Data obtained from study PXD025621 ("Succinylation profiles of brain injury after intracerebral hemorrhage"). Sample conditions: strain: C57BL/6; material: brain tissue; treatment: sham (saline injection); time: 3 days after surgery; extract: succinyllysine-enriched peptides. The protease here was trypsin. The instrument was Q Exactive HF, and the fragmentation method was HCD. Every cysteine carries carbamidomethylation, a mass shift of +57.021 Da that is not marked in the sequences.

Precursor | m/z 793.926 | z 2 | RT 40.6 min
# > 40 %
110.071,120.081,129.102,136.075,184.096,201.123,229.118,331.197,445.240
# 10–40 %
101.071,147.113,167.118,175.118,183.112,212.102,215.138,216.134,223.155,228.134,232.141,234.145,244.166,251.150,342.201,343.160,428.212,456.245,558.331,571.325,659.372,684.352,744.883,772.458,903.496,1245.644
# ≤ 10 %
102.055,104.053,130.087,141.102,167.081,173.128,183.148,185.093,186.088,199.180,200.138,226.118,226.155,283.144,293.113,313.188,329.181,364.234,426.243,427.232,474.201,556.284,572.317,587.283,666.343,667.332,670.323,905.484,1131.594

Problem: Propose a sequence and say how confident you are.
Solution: DLINK(succ)MLTINPSK (confident)

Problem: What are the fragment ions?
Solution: 331.197 y3; 201.123 a2; 129.102 y1-H2O; 229.118 b2; 445.240 y4; 343.160 int(NK(succ)); 659.372 y6; 903.496 y8; 772.458 y7; 147.113 y1; 228.134 int(IN); 212.102 int(NP); 456.245 b4; 234.145 y2; 684.352 b5; 215.138 int(LT); 428.212 y4-NH3; 342.201 b3; 558.331 y5; 1245.644 y10; 216.134 y2-H2O; 313.188 y3-H2O; 200.138 int(IN-CO); 130.087 y1-NH3; 474.201 int(NK(succ)M); 427.232 y4-H2O; 185.093 int(PS); 587.283 int(INK(succ)M); 167.081 int(PS-H2O); 104.053 M immonium; 329.181 int(TIN); 666.343 b5-H2O; 667.332 b5-NH3

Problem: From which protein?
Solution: Calcium/calmodulin-dependent protein kinase type II subunit alpha (Camk2a, P11798), residues 246 to 258.